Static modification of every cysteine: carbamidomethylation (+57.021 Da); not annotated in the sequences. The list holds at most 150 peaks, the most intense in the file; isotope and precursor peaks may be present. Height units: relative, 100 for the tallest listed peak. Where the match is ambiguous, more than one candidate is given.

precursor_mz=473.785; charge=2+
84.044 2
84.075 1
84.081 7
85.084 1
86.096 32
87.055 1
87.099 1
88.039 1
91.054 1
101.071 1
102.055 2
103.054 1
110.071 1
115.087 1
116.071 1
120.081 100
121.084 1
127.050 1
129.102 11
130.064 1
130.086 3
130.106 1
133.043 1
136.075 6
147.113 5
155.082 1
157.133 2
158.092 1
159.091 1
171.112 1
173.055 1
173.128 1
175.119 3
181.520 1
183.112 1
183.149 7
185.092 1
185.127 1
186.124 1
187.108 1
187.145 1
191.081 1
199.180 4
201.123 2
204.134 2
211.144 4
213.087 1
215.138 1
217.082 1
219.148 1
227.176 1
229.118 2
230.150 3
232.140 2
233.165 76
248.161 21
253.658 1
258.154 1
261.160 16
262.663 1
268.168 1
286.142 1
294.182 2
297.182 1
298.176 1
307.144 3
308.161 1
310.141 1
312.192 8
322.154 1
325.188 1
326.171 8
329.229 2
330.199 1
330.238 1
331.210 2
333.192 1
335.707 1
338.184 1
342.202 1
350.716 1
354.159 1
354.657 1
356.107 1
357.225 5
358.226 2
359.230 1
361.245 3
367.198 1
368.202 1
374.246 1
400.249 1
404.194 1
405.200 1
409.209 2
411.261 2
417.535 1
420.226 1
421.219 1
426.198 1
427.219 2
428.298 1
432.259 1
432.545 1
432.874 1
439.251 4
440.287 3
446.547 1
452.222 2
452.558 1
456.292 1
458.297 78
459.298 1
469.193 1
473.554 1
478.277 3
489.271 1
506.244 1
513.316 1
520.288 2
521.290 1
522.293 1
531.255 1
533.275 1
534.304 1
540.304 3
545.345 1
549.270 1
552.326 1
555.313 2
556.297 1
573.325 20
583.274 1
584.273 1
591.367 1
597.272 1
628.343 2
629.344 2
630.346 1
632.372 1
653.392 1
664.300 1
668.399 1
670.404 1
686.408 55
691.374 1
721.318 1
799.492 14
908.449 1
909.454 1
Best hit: FLIDPITK
P(correct): 0.99
Monoisotopic mass: 945.5535 Da
Intensity explained: 80%
Cleavages seen: 7 of 7
Protein match: magnesium chelatase (KIW84_062817, A0A9D4W9D3)
Location: 374-381
Organism: Pisum sativum
Precursor neutral mass: 945.555 Da
Order not shown by the fragments: none
Peak identities:
- imm. K-NH3, 84.081
- imm. K-NH3 iso1, 85.084
- imm. L/I, 86.096
- imm. L/I iso1, 87.099
- imm. D, 88.039
- imm. F, 120.081
- imm. F iso1, 121.084
- y1-H2O, 129.102
- y1-NH3, 130.086
- y1-H2O iso1, 130.106
- y1, 147.113
- internal-PI-CO, 183.149
- internal-DP-CO, 185.092
- internal-IT-CO, 187.145
- internal-LI-CO, 199.180
- internal-ID-CO, 201.123
- internal-PI, 211.144
- internal-DP, 213.087
- internal-IT, 215.138
- internal-LI, 227.176
- internal-ID, 229.118
- y2-H2O, 230.150
- a2, 233.165
- y2, 248.161
- b2, 261.160
- internal-PIT-H2O, 294.182
- internal-PIT, 312.192
- internal-IDP, 326.171
- internal-LID, 342.202
- y3, 361.245
- b3, 374.246
- y7++, 400.249
- internal-DPIT, 427.219
- y4-H2O, 440.287
- y4, 458.297
- y4 iso1, 459.298
- b4, 489.271
- y5-H2O, 555.313
- y5-NH3, 556.297
- y5, 573.325
- y6-H2O, 668.399
- y6, 686.408
- y7, 799.492
Further peaks fit a co-eluting peptide: RTVVGDLLKPLNSEYGK (4+, m/z 473.02): y2 204.134, b2 258.154, b3 357.225, y3 367.198, b4 456.292, b5 513.316, y5 583.274, b6 628.343

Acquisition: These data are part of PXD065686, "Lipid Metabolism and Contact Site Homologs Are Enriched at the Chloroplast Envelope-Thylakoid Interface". Sample source (organism): Lathyrus oleraceus. Sample conditions: material: chloroplast membrane fraction; extract: sucrose gradient membrane fraction, in-gel tryptic digest. Digestion was done with trypsin. Instrument: Orbitrap Eclipse.